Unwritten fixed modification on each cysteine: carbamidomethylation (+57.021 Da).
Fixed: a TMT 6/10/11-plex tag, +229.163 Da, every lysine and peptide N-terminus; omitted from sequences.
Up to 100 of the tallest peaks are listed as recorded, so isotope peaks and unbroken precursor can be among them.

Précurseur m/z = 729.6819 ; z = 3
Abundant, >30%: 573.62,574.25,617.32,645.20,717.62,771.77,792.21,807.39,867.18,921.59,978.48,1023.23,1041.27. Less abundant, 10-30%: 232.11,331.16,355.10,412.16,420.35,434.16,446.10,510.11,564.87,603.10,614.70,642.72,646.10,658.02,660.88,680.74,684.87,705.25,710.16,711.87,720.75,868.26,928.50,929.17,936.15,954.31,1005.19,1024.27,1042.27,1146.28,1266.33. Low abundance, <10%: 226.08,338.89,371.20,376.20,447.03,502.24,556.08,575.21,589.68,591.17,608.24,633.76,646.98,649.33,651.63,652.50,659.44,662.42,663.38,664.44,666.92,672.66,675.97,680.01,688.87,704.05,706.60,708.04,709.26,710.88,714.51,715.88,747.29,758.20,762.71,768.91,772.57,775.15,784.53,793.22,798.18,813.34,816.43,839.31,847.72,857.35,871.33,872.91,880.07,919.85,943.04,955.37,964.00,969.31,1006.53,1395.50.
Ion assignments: 232.11 y2; 331.16 y3; 446.10 y4; 574.25 y5; 645.20 y6; 792.21 y7; 921.59 y8; 1146.28 y10; 573.62 y10++; 617.32 y11++; 660.88 y12++; 510.11 b2; 704.05 b4; 867.18 b5; 954.31 b6; 1041.27 b7; 1266.33 b9; 633.76 b9++; 1395.50 b10; 771.77 b11++; 807.39 b12++; 871.33 b13++; 978.48 b15++; 556.08 y5-H2O; 775.15 y7-NH3; 564.87 y10-H2O++; 412.16 b2-H3PO4; 649.33 b10-H3PO4++; 758.20 b12-H3PO4++; 880.07 b14-H3PO4++; 919.85 b14-H2O++; 929.17 b14++ or b15-H3PO4++; 447.03 y4 M+1; 575.21 y5 M+1; 646.10 y6 M+1; 793.22 y7 M+1; 868.26 b5 M+1; 955.37 b6 M+1; 1042.27 b7 M+1
Call: LS(ph)PPYSSPQEFAQDVGR (95%) or LSPPY(ph)SSPQEFAQDVGR (5%)
The peaks do not settle the modification site.
Mods: phosphorylation on S2
Precursor error: -0.4 ppm
Matched intensity: 61%
Bond coverage: 12 of 16
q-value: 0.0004
From protein: Transcription intermediary factor 1-beta (Trim28, Q62318)
Protein's organism: Mus musculus
Stretches of unproven order: L1-S2, P8-Q9, G16-R17

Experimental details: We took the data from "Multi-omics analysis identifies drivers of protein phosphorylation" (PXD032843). Taxonomy: Mus musculus. Sample details: strain: Collaborative Cross strains (mixed in multiplex); material: liver; treatment: fasted 6 hours; extract: Fe-NTA phosphopeptide enrichment; multiplexed samples: male and female mice of 58 Collaborative Cross strains plus pooled reference. Digestion: trypsin. The peptide ions were fragmented by CID. Fragment masses are of low resolution, good to about 0.5 m/z.